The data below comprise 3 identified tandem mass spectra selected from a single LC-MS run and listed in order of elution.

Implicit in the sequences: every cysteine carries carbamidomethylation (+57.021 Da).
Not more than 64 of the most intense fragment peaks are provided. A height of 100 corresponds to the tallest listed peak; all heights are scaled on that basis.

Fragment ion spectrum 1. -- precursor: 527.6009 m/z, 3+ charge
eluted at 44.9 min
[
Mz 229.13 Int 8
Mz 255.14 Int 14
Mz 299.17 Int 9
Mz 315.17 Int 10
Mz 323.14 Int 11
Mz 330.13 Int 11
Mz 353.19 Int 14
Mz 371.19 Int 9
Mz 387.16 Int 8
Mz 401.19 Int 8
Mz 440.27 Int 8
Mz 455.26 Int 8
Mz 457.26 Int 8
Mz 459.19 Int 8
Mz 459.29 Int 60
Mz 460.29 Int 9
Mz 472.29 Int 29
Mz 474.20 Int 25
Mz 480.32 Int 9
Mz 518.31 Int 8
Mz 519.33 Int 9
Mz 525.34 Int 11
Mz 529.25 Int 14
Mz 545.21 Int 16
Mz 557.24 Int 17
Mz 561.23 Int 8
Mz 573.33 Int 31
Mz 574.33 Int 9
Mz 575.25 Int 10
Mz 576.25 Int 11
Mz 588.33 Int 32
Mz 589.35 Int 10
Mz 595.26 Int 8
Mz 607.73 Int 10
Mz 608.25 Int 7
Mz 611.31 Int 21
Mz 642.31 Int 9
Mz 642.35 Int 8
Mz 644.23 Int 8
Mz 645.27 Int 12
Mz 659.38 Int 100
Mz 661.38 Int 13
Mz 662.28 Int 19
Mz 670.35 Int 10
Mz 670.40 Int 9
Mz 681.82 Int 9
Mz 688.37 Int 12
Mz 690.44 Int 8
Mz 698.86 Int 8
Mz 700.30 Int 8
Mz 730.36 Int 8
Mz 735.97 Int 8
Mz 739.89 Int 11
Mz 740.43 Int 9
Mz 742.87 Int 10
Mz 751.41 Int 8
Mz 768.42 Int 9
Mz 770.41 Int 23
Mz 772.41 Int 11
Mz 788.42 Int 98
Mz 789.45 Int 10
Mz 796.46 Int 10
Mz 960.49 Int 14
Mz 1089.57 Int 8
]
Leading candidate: SSMSVTSLEAELQAK [90%]
Molecular formula: C65H113N17O26S | Calculated monoisotopic mass: 1579.7763 Da | Matched intensity: 41% | Neutral mass: 1579.781 Da
Peak assignments:
[
Mz 229.13 Int 8 = unassigned
Mz 255.14 Int 14 = unassigned
Mz 299.17 Int 9 = unassigned
Mz 315.17 Int 10 = unassigned
Mz 323.14 Int 11 = unassigned
Mz 330.13 Int 11 = int. EAE
Mz 353.19 Int 14 = unassigned
Mz 371.19 Int 9 = unassigned
Mz 387.16 Int 8 = unassigned
Mz 401.19 Int 8 = unassigned
Mz 440.27 Int 8 = unassigned
Mz 455.26 Int 8 = unassigned
Mz 457.26 Int 8 = unassigned
Mz 459.19 Int 8 = unassigned
Mz 459.29 Int 60 = y(4)
Mz 460.29 Int 9 = unassigned
Mz 472.29 Int 29 = unassigned
Mz 474.20 Int 25 = b(5)-H2O
Mz 480.32 Int 9 = unassigned
Mz 518.31 Int 8 = unassigned
Mz 519.33 Int 9 = unassigned
Mz 525.34 Int 11 = unassigned
Mz 529.25 Int 14 = unassigned
Mz 545.21 Int 16 = unassigned
Mz 557.24 Int 17 = unassigned
Mz 561.23 Int 8 = unassigned
Mz 573.33 Int 31 = unassigned
Mz 574.33 Int 9 = unassigned
Mz 575.25 Int 10 = b(6)-H2O
Mz 576.25 Int 11 = unassigned
Mz 588.33 Int 32 = y(5)
Mz 589.35 Int 10 = unassigned
Mz 595.26 Int 8 = unassigned
Mz 607.73 Int 10 = unassigned
Mz 608.25 Int 7 = unassigned
Mz 611.31 Int 21 = unassigned
Mz 642.31 Int 9 = unassigned
Mz 642.35 Int 8 = y(6)-NH3
Mz 644.23 Int 8 = unassigned
Mz 645.27 Int 12 = unassigned
Mz 659.38 Int 100 = y(6)
Mz 661.38 Int 13 = unassigned
Mz 662.28 Int 19 = b(7)-H2O
Mz 670.35 Int 10 = unassigned
Mz 670.40 Int 9 = unassigned
Mz 681.82 Int 9 = unassigned
Mz 688.37 Int 12 = unassigned
Mz 690.44 Int 8 = unassigned
Mz 698.86 Int 8 = unassigned
Mz 700.30 Int 8 = unassigned
Mz 730.36 Int 8 = unassigned
Mz 735.97 Int 8 = unassigned
Mz 739.89 Int 11 = unassigned
Mz 740.43 Int 9 = unassigned
Mz 742.87 Int 10 = unassigned
Mz 751.41 Int 8 = unassigned
Mz 768.42 Int 9 = unassigned
Mz 770.41 Int 23 = y(7)-H2O
Mz 772.41 Int 11 = unassigned
Mz 788.42 Int 98 = y(7)
Mz 789.45 Int 10 = unassigned
Mz 796.46 Int 10 = unassigned
Mz 960.49 Int 14 = unassigned
Mz 1089.57 Int 8 = y(10)
]

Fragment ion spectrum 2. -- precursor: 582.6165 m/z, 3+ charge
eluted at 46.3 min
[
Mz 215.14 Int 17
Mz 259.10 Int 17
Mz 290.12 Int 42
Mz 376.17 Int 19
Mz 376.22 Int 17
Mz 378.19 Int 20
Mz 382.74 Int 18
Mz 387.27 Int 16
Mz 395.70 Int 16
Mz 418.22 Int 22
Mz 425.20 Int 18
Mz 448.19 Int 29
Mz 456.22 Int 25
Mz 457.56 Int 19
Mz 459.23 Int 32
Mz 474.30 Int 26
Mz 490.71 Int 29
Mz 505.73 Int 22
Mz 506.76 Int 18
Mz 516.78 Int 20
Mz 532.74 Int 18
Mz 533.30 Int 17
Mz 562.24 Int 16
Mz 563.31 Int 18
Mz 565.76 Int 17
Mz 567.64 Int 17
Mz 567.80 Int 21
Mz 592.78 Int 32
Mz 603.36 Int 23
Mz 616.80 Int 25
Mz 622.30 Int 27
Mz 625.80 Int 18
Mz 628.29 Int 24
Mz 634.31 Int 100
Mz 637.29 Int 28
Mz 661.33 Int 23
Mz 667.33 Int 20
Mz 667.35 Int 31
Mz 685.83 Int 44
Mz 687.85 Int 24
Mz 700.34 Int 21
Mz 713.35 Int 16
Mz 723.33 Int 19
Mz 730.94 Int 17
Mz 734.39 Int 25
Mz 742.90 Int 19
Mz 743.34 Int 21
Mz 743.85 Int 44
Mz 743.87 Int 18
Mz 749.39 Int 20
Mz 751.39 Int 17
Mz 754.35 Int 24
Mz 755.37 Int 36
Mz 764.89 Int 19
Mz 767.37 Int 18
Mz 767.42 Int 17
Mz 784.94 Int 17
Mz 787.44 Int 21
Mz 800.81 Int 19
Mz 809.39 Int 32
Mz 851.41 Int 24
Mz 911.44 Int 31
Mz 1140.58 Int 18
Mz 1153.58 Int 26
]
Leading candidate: SMAASGNLGHTPFVDEL [90%]
Molecular formula: C75H116N20O26S | Calculated monoisotopic mass: 1744.8090 Da | Matched intensity: 16% | Neutral mass: 1744.828 Da
Peak assignments:
[
Mz 215.14 Int 17 = unassigned
Mz 259.10 Int 17 = unassigned
Mz 290.12 Int 42 = b(3)
Mz 376.17 Int 19 = y(3)
Mz 376.22 Int 17 = unassigned
Mz 378.19 Int 20 = unassigned
Mz 382.74 Int 18 = unassigned
Mz 387.27 Int 16 = unassigned
Mz 395.70 Int 16 = unassigned
Mz 418.22 Int 22 = unassigned
Mz 425.20 Int 18 = unassigned
Mz 448.19 Int 29 = b(5)
Mz 456.22 Int 25 = unassigned
Mz 457.56 Int 19 = unassigned
Mz 459.23 Int 32 = unassigned
Mz 474.30 Int 26 = unassigned
Mz 490.71 Int 29 = unassigned
Mz 505.73 Int 22 = b(11)-NH3 2+
Mz 506.76 Int 18 = unassigned
Mz 516.78 Int 20 = unassigned
Mz 532.74 Int 18 = unassigned
Mz 533.30 Int 17 = unassigned
Mz 562.24 Int 16 = unassigned
Mz 563.31 Int 18 = unassigned
Mz 565.76 Int 17 = unassigned
Mz 567.64 Int 17 = unassigned
Mz 567.80 Int 21 = unassigned
Mz 592.78 Int 32 = unassigned
Mz 603.36 Int 23 = unassigned
Mz 616.80 Int 25 = unassigned
Mz 622.30 Int 27 = y(5)
Mz 625.80 Int 18 = unassigned
Mz 628.29 Int 24 = unassigned
Mz 634.31 Int 100 = unassigned
Mz 637.29 Int 28 = unassigned
Mz 661.33 Int 23 = unassigned
Mz 667.33 Int 20 = unassigned
Mz 667.35 Int 31 = unassigned
Mz 685.83 Int 44 = b(14) 2+
Mz 687.85 Int 24 = unassigned
Mz 700.34 Int 21 = unassigned
Mz 713.35 Int 16 = unassigned
Mz 723.33 Int 19 = unassigned
Mz 730.94 Int 17 = unassigned
Mz 734.39 Int 25 = unassigned
Mz 742.90 Int 19 = unassigned
Mz 743.34 Int 21 = b(15) 2+
Mz 743.85 Int 44 = unassigned
Mz 743.87 Int 18 = unassigned
Mz 749.39 Int 20 = unassigned
Mz 751.39 Int 17 = unassigned
Mz 754.35 Int 24 = unassigned
Mz 755.37 Int 36 = y(15)-H2O 2+
Mz 764.89 Int 19 = unassigned
Mz 767.37 Int 18 = unassigned
Mz 767.42 Int 17 = unassigned
Mz 784.94 Int 17 = unassigned
Mz 787.44 Int 21 = unassigned
Mz 800.81 Int 19 = unassigned
Mz 809.39 Int 32 = unassigned
Mz 851.41 Int 24 = unassigned
Mz 911.44 Int 31 = unassigned
Mz 1140.58 Int 18 = unassigned
Mz 1153.58 Int 26 = unassigned
]

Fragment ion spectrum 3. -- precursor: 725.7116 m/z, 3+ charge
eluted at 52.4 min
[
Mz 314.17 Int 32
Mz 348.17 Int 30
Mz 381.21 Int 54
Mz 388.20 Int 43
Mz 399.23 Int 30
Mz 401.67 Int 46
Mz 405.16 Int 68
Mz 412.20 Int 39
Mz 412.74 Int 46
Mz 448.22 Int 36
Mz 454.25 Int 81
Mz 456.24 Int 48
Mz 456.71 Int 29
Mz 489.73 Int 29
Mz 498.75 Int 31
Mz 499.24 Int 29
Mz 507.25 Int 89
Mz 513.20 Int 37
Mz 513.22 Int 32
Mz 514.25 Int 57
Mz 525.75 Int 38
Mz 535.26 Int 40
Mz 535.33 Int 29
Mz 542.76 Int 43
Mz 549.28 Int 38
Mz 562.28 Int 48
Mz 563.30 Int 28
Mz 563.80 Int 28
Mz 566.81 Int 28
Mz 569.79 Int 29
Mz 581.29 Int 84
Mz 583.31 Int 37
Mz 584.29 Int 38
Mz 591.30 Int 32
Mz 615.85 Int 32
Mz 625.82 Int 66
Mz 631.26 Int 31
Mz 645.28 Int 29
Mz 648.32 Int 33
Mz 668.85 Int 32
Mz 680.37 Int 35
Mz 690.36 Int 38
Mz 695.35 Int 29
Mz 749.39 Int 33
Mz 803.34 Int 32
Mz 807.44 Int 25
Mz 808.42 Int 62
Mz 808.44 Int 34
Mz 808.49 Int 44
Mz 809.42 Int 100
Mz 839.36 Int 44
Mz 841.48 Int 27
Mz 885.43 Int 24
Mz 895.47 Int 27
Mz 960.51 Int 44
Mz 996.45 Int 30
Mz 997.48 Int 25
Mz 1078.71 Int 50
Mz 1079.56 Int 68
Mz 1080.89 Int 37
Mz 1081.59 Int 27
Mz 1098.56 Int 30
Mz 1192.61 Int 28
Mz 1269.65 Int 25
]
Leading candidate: LAPITSDPTEATAVGAVEASFK [90%]
Molecular formula: C96H155N23O34 | Calculated monoisotopic mass: 2174.1107 Da | Matched intensity: 18% | From protein: Pyruvate kinase PKM (PKM, P14618) | Neutral mass: 2174.113 Da
Peak assignments:
[
Mz 314.17 Int 32 = unassigned
Mz 348.17 Int 30 = unassigned
Mz 381.21 Int 54 = y(3)
Mz 388.20 Int 43 = unassigned
Mz 399.23 Int 30 = unassigned
Mz 401.67 Int 46 = unassigned
Mz 405.16 Int 68 = unassigned
Mz 412.20 Int 39 = unassigned
Mz 412.74 Int 46 = unassigned
Mz 448.22 Int 36 = unassigned
Mz 454.25 Int 81 = y(9) 2+
Mz 456.24 Int 48 = unassigned
Mz 456.71 Int 29 = unassigned
Mz 489.73 Int 29 = unassigned
Mz 498.75 Int 31 = unassigned
Mz 499.24 Int 29 = unassigned
Mz 507.25 Int 89 = unassigned
Mz 513.20 Int 37 = unassigned
Mz 513.22 Int 32 = unassigned
Mz 514.25 Int 57 = unassigned
Mz 525.75 Int 38 = unassigned
Mz 535.26 Int 40 = unassigned
Mz 535.33 Int 29 = unassigned
Mz 542.76 Int 43 = unassigned
Mz 549.28 Int 38 = unassigned
Mz 562.28 Int 48 = unassigned
Mz 563.30 Int 28 = unassigned
Mz 563.80 Int 28 = unassigned
Mz 566.81 Int 28 = y(12)-H2O 2+
Mz 569.79 Int 29 = unassigned
Mz 581.29 Int 84 = y(5)
Mz 583.31 Int 37 = unassigned
Mz 584.29 Int 38 = unassigned
Mz 591.30 Int 32 = unassigned
Mz 615.85 Int 32 = unassigned
Mz 625.82 Int 66 = unassigned
Mz 631.26 Int 31 = unassigned
Mz 645.28 Int 29 = unassigned
Mz 648.32 Int 33 = unassigned
Mz 668.85 Int 32 = unassigned
Mz 680.37 Int 35 = y(6)
Mz 690.36 Int 38 = unassigned
Mz 695.35 Int 29 = unassigned
Mz 749.39 Int 33 = unassigned
Mz 803.34 Int 32 = unassigned
Mz 807.44 Int 25 = unassigned
Mz 808.42 Int 62 = y(8)
Mz 808.44 Int 34 = unassigned
Mz 808.49 Int 44 = unassigned
Mz 809.42 Int 100 = unassigned
Mz 839.36 Int 44 = unassigned
Mz 841.48 Int 27 = unassigned
Mz 885.43 Int 24 = unassigned
Mz 895.47 Int 27 = unassigned
Mz 960.51 Int 44 = y(10)-H2O
Mz 996.45 Int 30 = unassigned
Mz 997.48 Int 25 = unassigned
Mz 1078.71 Int 50 = unassigned
Mz 1079.56 Int 68 = y(11)
Mz 1080.89 Int 37 = unassigned
Mz 1081.59 Int 27 = unassigned
Mz 1098.56 Int 30 = unassigned
Mz 1192.61 Int 28 = unassigned
Mz 1269.65 Int 25 = unassigned
]

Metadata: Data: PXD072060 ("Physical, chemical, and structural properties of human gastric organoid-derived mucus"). The study covers Homo sapiens and Sus scrofa domesticus. The study tests whether human gastric organoids grown as monolayers at the air-liquid interface produce mucus (bioengineered gastric mucus) resembling native gastric mucus. Proteomics compares bioengineered mucus with native gastric mucus samples and a porcine gastric mucus/mucin sample. Enzyme: trypsin. The spectra were recorded on Bruker Daltonics timsTOF series.